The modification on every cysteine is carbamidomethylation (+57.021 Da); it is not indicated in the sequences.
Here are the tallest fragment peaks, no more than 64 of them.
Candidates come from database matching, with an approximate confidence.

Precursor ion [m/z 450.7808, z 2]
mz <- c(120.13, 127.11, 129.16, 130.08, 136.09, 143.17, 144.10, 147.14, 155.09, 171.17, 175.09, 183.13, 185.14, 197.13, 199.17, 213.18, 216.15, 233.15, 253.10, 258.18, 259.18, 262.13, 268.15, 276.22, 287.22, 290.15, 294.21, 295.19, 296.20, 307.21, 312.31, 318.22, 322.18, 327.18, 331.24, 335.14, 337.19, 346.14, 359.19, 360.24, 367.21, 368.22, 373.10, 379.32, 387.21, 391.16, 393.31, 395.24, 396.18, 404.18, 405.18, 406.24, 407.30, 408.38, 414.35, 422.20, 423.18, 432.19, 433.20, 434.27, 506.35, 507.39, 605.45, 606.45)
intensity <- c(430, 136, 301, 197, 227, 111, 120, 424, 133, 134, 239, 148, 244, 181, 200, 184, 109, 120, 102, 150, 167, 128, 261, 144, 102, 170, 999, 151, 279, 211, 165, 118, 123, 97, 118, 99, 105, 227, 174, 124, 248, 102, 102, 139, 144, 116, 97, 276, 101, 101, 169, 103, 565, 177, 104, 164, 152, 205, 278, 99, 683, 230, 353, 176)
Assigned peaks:
y(1)	147.14
y(2)	294.21
y(3)	407.30
y(4)	506.35
y(5)	605.45
b(2)	183.13
b(3)	296.20
b(4)	395.24
y(1)-H2O	129.16
y(2)-H2O	276.22
a(2)	155.09
a(3)	268.15
imm(F)	120.13
b(4) isotope	396.18
y(3) isotope	408.38
y(4) isotope	507.39
y(5) isotope	606.45
Best hit: (pyro)-QAIVVIFK, 0.99
Mods: cyclisation to pyroglutamate on the N-terminus
Formula: C45H73N9O10
Theoretical neutral mass: 899.5480 Da
Error: -1.1 ppm
Cleavages seen: 6 of 7
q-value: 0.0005
Residues whose order the peaks leave open: Q1-A2

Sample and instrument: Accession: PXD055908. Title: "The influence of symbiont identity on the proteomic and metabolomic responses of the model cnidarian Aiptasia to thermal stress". The sample was taken from Exaiptasia diaphana. Recorded for this sample: material: host tissue fraction (symbionts removed). Protein cleavage by trypsin. Instrument = Orbitrap Fusion Lumos; fragmentation = HCD. Expect fragment mass errors of up to 0.5 m/z.